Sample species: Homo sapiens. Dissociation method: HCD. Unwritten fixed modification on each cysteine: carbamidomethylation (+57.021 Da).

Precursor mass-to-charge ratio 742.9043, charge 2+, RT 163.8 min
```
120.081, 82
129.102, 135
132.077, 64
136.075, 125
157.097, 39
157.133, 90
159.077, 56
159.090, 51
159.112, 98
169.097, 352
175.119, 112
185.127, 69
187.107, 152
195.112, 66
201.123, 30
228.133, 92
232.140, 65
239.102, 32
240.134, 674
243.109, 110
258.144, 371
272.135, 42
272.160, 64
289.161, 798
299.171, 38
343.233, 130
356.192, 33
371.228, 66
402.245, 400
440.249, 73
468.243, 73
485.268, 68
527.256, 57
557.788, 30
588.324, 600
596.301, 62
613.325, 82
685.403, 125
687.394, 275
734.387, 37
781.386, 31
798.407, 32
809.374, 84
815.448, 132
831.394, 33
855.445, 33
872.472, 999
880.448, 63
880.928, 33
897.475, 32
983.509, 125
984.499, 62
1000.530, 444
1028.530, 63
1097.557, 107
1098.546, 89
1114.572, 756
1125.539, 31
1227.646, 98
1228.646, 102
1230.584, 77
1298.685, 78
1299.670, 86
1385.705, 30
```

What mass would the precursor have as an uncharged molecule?
The calculation (m/z − 1.00728) × 2 returns 1483.794 Da.

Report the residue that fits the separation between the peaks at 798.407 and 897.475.
The residue mass of valine (V) is 99.068, which matches the gap of 99.068.

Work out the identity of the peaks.
872.472: y8
289.161: y3
1114.572: y10
240.134: b3-H2O
588.324: y5
1000.530: y9
402.245: y4
258.144: b3
169.097: b2-H2O
687.394: y6
187.107: b2
815.448: y7
343.233: a4
983.509: y9-NH3
175.119: y1
243.109: internal NQ
1228.646: y11 isotope
1227.646: y11
159.112: a2
228.133: internal LN
157.133: internal AL-CO
613.325: b6
1298.685: y12
468.243: b5-NH3
185.127: internal AL
485.268: b5
371.228: b4
232.140: y2
272.160: internal SAL
880.448: b9-NH3
596.301: b6-NH3
159.077: internal SA
159.090: imm(W)
272.135: y3-NH3
299.171: internal ALN
734.387: p-NH3++
356.192: internal LNQ
855.445: y8-NH3
798.407: b8
897.475: b9
781.386: b8-NH3
557.788: y10++

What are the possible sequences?
VSALNQGQVWIGGR
Certainty: firm, 99%

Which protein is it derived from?
Bone marrow proteoglycan (PRG2, P13727), residues 149 to 162.

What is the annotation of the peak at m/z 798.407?
The ion at m/z 798.407 is b8, corresponding to the first 8 residues (VSALNQGQ), charge 1+.